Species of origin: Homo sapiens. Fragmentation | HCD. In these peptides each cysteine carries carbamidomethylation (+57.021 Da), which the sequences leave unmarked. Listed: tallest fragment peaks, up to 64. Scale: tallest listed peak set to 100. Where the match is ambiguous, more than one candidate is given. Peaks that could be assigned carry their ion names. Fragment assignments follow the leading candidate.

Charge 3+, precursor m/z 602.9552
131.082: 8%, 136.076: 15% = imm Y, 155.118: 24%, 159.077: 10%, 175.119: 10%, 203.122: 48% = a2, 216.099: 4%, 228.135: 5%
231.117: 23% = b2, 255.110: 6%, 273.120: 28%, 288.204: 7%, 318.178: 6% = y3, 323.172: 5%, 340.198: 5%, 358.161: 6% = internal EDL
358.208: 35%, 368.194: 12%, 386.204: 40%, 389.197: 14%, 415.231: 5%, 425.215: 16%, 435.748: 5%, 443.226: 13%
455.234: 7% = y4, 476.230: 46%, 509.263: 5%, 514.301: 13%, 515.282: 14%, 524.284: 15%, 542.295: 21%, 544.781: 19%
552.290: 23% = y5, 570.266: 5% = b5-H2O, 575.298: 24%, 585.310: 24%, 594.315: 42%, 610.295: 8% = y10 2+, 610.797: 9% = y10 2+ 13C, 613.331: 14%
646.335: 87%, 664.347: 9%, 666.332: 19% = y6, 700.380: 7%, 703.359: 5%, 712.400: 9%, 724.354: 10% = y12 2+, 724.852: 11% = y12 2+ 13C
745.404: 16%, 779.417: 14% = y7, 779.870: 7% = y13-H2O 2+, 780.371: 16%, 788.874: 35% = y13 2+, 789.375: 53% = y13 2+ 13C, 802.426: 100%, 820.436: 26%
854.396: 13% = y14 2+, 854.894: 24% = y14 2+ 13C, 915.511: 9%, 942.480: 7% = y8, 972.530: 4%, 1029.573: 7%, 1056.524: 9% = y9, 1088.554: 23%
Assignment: VMEDLYNYINPHNGK, probability 0.99
Elemental formula: C80H119N21O25S; Calculated mass: 1805.8407 Da; Precursor error: +1.7 ppm; Matched intensity: 30%; Bond coverage: 11 of 14; Source protein: Ribonucleoside-diphosphate reductase large subunit (RRM1, P23921); Residues: 97-111